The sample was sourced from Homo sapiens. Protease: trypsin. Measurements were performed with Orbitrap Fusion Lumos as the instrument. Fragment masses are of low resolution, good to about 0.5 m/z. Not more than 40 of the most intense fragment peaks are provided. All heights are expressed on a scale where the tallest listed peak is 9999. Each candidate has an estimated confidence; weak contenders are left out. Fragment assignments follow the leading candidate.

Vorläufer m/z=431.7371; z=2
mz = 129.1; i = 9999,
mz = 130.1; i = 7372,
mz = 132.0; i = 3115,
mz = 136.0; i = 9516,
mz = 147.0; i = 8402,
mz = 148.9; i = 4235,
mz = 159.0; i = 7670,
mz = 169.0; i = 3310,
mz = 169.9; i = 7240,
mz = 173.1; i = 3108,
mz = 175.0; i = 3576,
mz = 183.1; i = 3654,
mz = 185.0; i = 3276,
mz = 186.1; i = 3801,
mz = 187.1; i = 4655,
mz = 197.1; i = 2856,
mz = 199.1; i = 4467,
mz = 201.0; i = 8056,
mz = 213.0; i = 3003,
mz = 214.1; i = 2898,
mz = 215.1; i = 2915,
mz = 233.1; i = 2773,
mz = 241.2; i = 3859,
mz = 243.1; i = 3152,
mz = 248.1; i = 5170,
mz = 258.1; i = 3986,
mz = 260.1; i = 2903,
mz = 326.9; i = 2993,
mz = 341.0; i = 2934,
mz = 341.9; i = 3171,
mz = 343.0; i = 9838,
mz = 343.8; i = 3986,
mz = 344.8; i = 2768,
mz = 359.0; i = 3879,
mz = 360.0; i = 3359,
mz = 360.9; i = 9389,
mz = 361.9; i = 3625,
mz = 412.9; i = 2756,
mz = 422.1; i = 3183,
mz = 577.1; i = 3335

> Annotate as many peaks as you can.
147.0: y1, 248.1: y2, 360.9: y3, 577.1: y5, 258.1: a2

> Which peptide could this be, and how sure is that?
1) WVESITK (prob. 95%)

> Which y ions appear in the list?
y1, y2, y3 and y5.

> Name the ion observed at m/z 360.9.
Ion: y3. m/z: 360.9. Corresponds to the last 3 residues (ITK), charge 1+.

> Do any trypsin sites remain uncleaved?
None were missed.

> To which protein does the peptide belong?
Son of sevenless homolog 1 (SOS1, Q07889), residues 729 to 735.